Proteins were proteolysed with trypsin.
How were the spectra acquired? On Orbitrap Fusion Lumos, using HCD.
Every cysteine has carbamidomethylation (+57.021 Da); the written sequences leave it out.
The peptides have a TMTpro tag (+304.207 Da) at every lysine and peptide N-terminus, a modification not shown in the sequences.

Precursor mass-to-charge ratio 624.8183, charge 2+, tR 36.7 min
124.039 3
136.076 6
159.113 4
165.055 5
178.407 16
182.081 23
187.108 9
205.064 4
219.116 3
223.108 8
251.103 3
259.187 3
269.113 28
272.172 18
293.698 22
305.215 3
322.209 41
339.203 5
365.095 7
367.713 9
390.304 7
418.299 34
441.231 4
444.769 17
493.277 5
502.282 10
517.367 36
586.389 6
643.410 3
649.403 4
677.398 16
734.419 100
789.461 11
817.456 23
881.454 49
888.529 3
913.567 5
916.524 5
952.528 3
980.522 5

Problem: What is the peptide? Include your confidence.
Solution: LVCGM[Oxidation]VSY
P(correct): 0.99
Alternatives: none close

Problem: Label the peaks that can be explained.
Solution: Y immonium 136.076 | int(VS-CO) 159.113 | y1 182.081 | int(VS) 187.108 | int(GM[Oxidation]) 205.064 | y2-H2O 251.103 | y2 269.113 | intact tag 305.215 | int(CGM[Oxidation]) 365.095 | a1 390.304 | b1 418.299 | b2 517.367 | a3 649.403 | b3 677.398 | b4 734.419 | b5-CH4SO 817.456 | b5 881.454 | b6-CH4SO 916.524 | a6 952.528 | b6 980.522

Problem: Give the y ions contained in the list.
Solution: y1 and y2.

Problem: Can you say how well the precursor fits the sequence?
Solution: m/z calculated: 624.8180. Resulting error: +0.5 ppm.